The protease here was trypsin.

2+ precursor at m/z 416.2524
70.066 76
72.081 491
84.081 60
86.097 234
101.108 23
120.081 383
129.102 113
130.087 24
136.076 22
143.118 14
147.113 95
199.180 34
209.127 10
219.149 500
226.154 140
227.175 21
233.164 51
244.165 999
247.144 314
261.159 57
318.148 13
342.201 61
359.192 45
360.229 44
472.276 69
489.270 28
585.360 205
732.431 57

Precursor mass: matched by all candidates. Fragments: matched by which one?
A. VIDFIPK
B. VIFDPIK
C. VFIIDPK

Option C, VFIIDPK.

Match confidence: 0.99
Ions assigned: 147.113 y1, 244.165 y2, 359.192 y3, 472.276 y4, 585.360 y5, 732.431 y6, 247.144 b2, 360.229 b3, 129.102 y1-H2O, 130.087 y1-NH3, 226.154 y2-H2O, 219.149 a2, 199.180 int II-CO, 227.175 int II, 233.164 int FI-CO, 261.159 int FI, 342.201 int IID, 489.270 int FIID, 70.066 imm P, 72.081 imm V, 84.081 imm K-NH3, 86.097 imm L/I, 101.108 imm K, 120.081 imm F